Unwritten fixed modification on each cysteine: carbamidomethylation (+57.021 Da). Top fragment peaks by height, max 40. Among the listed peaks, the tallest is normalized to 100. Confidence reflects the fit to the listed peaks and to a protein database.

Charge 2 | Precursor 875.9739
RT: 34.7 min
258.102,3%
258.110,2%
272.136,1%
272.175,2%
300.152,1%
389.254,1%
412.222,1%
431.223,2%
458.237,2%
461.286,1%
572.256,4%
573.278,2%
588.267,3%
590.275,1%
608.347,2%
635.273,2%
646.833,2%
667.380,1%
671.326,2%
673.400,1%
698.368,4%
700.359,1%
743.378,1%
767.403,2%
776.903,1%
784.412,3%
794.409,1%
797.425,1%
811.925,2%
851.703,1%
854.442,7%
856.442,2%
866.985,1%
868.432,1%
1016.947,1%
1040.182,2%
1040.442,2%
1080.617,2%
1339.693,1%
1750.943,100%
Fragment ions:
698.368	y6
797.425	y7
854.442	y8
1080.617	y10
811.925	y16^2+
671.326	b7
784.412	b8
767.403	b8-NH3
866.985	parent-H2O^2+
1750.943	parent
ID: KAEGADVLIGVVETHGR (confidence 90%)
PTMs: none
Calculated mass: 1749.9373 Da
Intensity explained: 70%
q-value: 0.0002
Protein's organism: Caulobacter vibrioides
Neutral mass: 1749.933 Da
Residues the ladder does not order: A2-V7, V12-R17

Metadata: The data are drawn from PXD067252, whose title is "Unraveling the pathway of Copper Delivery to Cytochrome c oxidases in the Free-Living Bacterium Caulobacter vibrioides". The material is from Caulobacter vibrioides NA1000. Experimental condition: strain: NA1000; material: whole cells. Digestion of the proteins employed trypsin. For these measurements the instrument was timsTOF Pro.